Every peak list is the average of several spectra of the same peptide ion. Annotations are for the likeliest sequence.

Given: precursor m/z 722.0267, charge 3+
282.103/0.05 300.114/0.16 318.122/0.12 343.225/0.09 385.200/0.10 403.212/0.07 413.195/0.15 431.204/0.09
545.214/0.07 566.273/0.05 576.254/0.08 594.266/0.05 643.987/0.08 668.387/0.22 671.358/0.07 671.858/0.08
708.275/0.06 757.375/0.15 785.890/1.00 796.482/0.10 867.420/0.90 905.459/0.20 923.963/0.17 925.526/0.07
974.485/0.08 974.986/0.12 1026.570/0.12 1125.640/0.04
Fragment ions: [(343.225, "y_3 +PVK"), (668.387, "y_6 +PVE"), (796.482, "y_7 +K"), (925.526, "y_8 +E"), (1026.570, "y_9 +T"), (1125.640, "y_10 +V"), (671.358, "y_12^2+ +TD"), (757.375, "y_14^2+ +GD"), (785.890, "y_15^2+ +G"), (867.420, "y_16^2+ +Y"), (923.963, "y_17^2+ +L"), (974.485, "y_18^2+ +T"), (318.122, "b_3 +EST"), (431.204, "b_4 +L"), (594.266, "b_5 +Y"), (300.114, "b_3-18"), (413.195, "b_4-18"), (576.254, "b_5-18"), (403.212, "a_4"), (566.273, "a_5"), (671.858, "y_12^2+ isotope"), (974.986, "y_18^2+ isotope")]
Putative IDs:
1. ESTLYGGDTDVTEKPVEPVK, probability 0.99
Calculated monoisotopic mass: 2163.0583 Da
Cleavages seen: 12 of 19

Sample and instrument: Species: Zea mays. Dissociation method: CID.